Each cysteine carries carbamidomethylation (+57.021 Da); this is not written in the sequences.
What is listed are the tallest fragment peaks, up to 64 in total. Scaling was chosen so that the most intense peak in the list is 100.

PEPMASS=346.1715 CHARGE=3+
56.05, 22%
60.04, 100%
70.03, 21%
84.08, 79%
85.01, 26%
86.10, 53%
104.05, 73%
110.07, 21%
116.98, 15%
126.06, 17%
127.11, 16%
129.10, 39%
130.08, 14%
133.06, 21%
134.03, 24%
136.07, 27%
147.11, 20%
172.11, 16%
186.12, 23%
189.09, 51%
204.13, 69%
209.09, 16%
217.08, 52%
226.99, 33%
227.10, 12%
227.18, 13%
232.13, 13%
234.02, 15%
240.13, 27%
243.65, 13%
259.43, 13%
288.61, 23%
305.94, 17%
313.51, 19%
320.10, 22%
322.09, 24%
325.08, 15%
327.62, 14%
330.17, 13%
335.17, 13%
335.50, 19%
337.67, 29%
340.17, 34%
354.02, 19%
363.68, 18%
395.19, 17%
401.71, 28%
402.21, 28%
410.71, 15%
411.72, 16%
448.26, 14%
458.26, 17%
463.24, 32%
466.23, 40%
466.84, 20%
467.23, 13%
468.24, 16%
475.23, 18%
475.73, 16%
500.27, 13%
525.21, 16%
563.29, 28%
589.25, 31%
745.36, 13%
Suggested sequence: SEEKDLMGK (confidence 0.99)
Formula: C42H73N11O17S
Calculated mass: 1035.4907 Da
Precursor mass error: +1.9 ppm
Intensity explained: 51%
Neutral mass: 1035.493 Da
Stretches of unproven order: E3-K4
Fragment matches: 60.04 is a1; 84.08 is immonium K-NH3; 86.10 is immonium L/I; 104.05 is immonium M; 129.10 is y1-H2O; 130.08 is y1-NH3; 147.11 is y1; 186.12 is y2-H2O; 189.09 is a2; 204.13 is y2; 217.08 is b2; 335.17 is y3; 340.17 is parent-H2O^3; 401.71 is y7-H2O^2; 402.21 is y7-NH3^2; 410.71 is y7^2; 448.26 is y4; 466.23 is y8-H2O^2; 475.23 is y8^2; 563.29 is y5; 589.25 is b5

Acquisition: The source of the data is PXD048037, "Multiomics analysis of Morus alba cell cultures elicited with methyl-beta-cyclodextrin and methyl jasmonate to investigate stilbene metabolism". Taxon: Morus alba. The digesting enzyme was trypsin. The instrument in this experiment was 6550 iFunnel Q-TOF LC/MS; ions were fragmented by CID.